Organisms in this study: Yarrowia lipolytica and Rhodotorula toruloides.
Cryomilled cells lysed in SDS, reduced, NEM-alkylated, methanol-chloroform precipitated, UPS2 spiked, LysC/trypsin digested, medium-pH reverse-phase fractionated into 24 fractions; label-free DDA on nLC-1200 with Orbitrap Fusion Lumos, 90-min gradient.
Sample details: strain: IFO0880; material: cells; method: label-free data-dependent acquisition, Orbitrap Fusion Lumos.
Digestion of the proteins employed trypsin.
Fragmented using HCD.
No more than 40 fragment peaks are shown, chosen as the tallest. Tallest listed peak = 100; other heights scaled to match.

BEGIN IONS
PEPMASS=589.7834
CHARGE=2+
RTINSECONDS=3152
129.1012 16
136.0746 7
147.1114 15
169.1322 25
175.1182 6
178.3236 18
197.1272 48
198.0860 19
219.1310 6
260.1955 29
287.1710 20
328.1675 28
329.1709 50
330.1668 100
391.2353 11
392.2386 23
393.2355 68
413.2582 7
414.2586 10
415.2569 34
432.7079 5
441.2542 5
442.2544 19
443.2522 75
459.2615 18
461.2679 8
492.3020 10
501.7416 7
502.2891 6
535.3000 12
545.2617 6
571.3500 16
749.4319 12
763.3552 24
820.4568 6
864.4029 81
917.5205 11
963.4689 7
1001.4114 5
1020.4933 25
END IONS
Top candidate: ASGVTC(+125.05)FVNR (confident)
Molecular formula: C50H79N15O16S
Theoretical neutral mass: 1177.5550 Da
Precursor error: -2.3 ppm
Matched intensity: 21%
Neutral mass: 1177.552 Da
Order not shown by the fragments: A1-S2, F7-N9
Peak labels:
mz,ion
864.4029,y6
1020.4933,y8
763.3552,y5
198.0860,b3-H2O
535.3000,y4
501.7416,y8-H2O^2
963.4689,y7
175.1182,y1
545.2617,y9-H2O^2
432.7079,y6^2